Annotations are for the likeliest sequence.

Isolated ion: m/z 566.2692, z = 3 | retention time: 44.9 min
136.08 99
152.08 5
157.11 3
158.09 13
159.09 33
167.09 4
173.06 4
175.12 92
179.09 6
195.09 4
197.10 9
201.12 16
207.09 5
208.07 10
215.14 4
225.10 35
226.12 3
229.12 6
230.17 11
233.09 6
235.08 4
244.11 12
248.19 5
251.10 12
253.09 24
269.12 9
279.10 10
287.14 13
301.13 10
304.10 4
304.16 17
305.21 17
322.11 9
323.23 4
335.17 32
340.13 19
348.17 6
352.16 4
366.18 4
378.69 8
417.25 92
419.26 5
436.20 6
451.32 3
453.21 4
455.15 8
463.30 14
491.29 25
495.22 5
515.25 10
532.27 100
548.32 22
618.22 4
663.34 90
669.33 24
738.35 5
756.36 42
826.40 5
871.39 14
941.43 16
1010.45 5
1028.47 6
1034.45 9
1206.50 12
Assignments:
ion	m/z
y4+	532.27
immonium Y	136.08
y1+	175.12
y3+	417.25
b3+	663.34
y6+	756.36
int. SH	225.10
immonium W	159.09
y5++	335.17
b1+	491.29
int. HD	253.09
y5+	669.33
b2+	548.32
int. DSH	340.13
y2+	304.16
intact tag	305.21
b5+	941.43
int. DI-CO	201.12
y7+	871.39
a1+	463.30
y1-NH3+	158.09
y2-NH3+	287.14
int. DY-CO	251.10
y10+	1206.50
y4-NH3+	515.25
int. DY	279.10
int. SH-CO	197.10
y8+	1034.45
int. DSH-H2O	322.11
int. DSHD	455.15
y6++	378.69
int. DI	229.12
y7++	436.20
b6+	1028.47
y6-H2O+	738.35
b4+	826.40
b6-H2O+	1010.45
int. HDIE	495.22
int. SH-H2O	207.09
int. GD	173.06
int. SHDI	453.21
int. HDI	366.18
y1-H2O+	157.11
Suggested sequence: [TMTpro]-WGDYDSHDIER - 99%
Calculated mass: 1695.7814 Da | Precursor error: +2.6 ppm | Intensity explained: 89% | Cleavages seen: 10 of 10 | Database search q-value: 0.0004 | Observed mass: 1695.786 Da

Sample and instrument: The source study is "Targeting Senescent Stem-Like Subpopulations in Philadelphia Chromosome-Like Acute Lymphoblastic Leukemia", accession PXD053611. The origin of the sample is Mus musculus. Experimental condition: run type: fraction series; material: leukemia cells from xenograft; health: CRLF2-rearranged Ph-like B-cell acute lymphoblastic leukemia; treatment: ruxolitinib in vivo; extract: TiO2 phosphopeptide enrichment; mixed channels: ruxolitinib 0, 3, 7, 28, 56 days in two xenograft models; fraction: 11. Proteolytic enzyme: trypsin. Peptides were fragmented with HCD and the spectra were recorded on Q Exactive HF.